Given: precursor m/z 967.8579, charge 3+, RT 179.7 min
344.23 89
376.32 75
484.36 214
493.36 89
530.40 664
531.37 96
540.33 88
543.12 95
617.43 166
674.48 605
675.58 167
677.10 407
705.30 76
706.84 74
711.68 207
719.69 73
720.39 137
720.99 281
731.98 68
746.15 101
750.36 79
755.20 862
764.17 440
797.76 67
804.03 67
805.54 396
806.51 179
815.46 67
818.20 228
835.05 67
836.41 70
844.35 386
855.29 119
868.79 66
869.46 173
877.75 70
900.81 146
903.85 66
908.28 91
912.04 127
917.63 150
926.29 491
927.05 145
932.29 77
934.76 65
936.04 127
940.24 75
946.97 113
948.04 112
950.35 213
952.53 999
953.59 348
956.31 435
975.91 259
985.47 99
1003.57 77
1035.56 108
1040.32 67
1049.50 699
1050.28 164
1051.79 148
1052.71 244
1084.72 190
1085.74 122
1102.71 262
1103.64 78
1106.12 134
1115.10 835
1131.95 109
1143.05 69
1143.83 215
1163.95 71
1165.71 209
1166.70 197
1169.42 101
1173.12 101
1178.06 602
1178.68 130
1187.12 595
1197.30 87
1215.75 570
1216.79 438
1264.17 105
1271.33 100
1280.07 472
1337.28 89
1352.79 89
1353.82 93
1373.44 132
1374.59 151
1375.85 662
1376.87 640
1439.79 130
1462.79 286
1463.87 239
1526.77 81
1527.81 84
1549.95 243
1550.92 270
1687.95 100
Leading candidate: [TMT6plex]-NPVTSSTSVLHSSPLNVFMGSPGK[TMT6plex]
Assignment confidence: 0.99
Modifications: a TMT 6/10/11-plex tag on the N-terminus and a TMT 6/10/11-plex tag on K24; Chemical formula: C122[13C]8H211N31[15N]2O39S; Precursor mass error: +1.6 ppm; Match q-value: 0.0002; Source protein: Protein NEDD1 (NEDD1, Q8NHV4); Position in protein: 448-471; Organism: Homo sapiens; Observed mass: 2900.552 Da; Residues whose order the peaks leave open: P2-V3, T4-S6, T7-S8, P14-L15, P22-G23
Peaks accounted for: 952.53 y7, 1049.50 b18++, 530.40 y3, 1375.85 y11, 1376.87 y11 M+1, 674.48 y5, 1215.75 b10, 926.29 b16++, 1280.07 y23++, 764.17 b13++, 1216.79 b10 M+1, 677.10 b11++, 805.54 y6, 844.35 y14++, 953.59 y7 M+1, 1462.79 y12, 1550.92 y13 M+1, 1102.71 b9, 975.91 b17++, 1549.95 y13, 1463.87 y12 M+1, 950.35 y16++, 1165.71 y9, 711.68 b12-H2O++, 1084.72 b9-H2O, 806.51 y6 M+1, 675.58 y5 M+1, 617.43 y4, 1051.79 y8, 900.81 y15++, 720.39 b12++, 1439.79 b12, 1085.74 b9-H2O M+1, 531.37 y3 M+1, 1353.82 b11 M+1, 1352.79 b11, 344.23 b1, 540.33 b3, 1527.81 b13 M+1, 1526.77 b13, 1103.64 b9 M+1, 1003.57 b8, 376.32 y1, 1143.05 b20++, 731.98 y12++, 815.46 b6, 835.05 y14-H2O++, 1040.32 b18-H2O++

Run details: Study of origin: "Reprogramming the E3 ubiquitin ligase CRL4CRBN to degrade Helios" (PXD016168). The sample was sourced from Homo sapiens. Recorded for this sample: run type: fraction series; strain: Jurkat; material: cells; health: T-cell acute lymphoblastic leukemia cell line; time: 4 hours; tmt channels: vehicle (DMSO) x3, ALV1 1 µM, ALV2 1 µM; fraction: 16. Digestion enzyme: trypsin. MS2 spectra: CID, acquired on Orbitrap Fusion Lumos. Fragment tolerance: 0.5 m/z.